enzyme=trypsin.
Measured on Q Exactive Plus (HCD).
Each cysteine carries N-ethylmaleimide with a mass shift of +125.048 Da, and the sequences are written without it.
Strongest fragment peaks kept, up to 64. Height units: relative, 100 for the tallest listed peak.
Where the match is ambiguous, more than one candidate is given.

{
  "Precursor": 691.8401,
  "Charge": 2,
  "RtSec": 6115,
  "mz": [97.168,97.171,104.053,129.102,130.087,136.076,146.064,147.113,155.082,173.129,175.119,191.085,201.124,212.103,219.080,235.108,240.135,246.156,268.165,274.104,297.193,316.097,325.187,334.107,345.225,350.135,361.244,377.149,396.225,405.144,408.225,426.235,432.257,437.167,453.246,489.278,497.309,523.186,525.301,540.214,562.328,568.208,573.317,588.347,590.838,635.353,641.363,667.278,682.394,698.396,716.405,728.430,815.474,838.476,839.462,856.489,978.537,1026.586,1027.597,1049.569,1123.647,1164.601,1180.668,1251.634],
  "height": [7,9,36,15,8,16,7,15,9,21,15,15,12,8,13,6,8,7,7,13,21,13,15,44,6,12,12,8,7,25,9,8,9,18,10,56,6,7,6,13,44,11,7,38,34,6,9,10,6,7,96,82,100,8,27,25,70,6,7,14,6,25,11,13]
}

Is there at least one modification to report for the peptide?
No modification to report.

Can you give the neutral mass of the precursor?
In daltons, 1381.666, from (m/z − 1.00728) × 2.

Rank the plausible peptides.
{"MSDAYVQVGSVAR": 0.99}

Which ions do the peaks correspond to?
[(104.053, "immonium M"), (136.076, "immonium Y"), (175.119, "y1"), (191.085, "a2"), (219.080, "b2"), (235.108, "int(AY)"), (246.156, "y2"), (274.104, "int(SDA)"), (316.097, "b3-H2O"), (334.107, "b3"), (345.225, "y3"), (350.135, "int(DAY)"), (377.149, "a4"), (405.144, "b4"), (432.257, "y4"), (437.167, "int(SDAY)"), (489.278, "y5"), (540.214, "a5"), (568.208, "b5"), (588.347, "y6"), (667.278, "b6"), (698.396, "y7-H2O"), (716.405, "y7"), (815.474, "y8"), (978.537, "y9"), (1049.569, "y10"), (1164.601, "y11"), (1251.634, "y12")]
Likely interfering peptide: VTGPGIQPNGVTIK/2 at m/z 690.90, with y1 147.113, b2 201.124, y3 361.244, b6 525.301, y7 728.430, y8 856.489, y11 1123.647, y12 1180.668